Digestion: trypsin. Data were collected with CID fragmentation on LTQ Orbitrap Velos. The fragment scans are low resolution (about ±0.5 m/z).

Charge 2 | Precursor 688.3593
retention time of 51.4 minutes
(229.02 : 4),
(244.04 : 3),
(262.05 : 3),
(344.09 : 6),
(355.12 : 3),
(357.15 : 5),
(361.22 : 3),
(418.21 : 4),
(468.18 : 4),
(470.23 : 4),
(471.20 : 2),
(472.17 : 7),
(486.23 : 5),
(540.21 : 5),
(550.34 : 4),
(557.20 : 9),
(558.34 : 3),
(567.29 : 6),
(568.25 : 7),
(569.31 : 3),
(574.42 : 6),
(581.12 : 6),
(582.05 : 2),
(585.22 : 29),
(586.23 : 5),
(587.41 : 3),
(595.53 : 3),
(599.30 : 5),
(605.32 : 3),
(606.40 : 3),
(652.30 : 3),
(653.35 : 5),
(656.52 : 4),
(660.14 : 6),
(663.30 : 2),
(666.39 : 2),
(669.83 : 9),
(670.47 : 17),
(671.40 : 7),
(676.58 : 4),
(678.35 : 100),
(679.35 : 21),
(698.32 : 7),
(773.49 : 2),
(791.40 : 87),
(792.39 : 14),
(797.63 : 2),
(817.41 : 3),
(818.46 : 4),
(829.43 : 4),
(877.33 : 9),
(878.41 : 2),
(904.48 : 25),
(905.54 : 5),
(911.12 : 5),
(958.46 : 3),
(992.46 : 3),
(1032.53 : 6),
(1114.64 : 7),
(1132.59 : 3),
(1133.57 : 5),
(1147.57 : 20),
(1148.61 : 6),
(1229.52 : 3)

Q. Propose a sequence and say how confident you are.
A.
1. VEDQILPYGVDK	99%

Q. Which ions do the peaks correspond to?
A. y6 (678.35), y7 (791.40), b5 (585.22), y8 (904.48), y10 (1147.57), y7 iso1 (792.39), a5 (557.20), b4 (472.17), b5-17 (568.25), b6 (698.32), b10 (1114.64), y5 (581.12), y9 (1032.53), y10 iso1 (1148.61), b5-18 (567.29), b3 (344.09), y8 iso1 (905.54), b5 iso1 (586.23), b2 (229.02), y4 (418.21), b8 (958.46), b5-17 iso1 (569.31), y2 (262.05), y2-18 (244.04), b11 (1229.52), y3 (361.22), y5 iso1 (582.05)

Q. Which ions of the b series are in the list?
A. b2, b3, b4, b5, b6, b8, b10 and b11.

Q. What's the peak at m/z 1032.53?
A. The ion y9 accounts for m/z 1032.53: the last 9 residues (QILPYGVDK), charge 1+.

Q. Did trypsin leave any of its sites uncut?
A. No site was missed.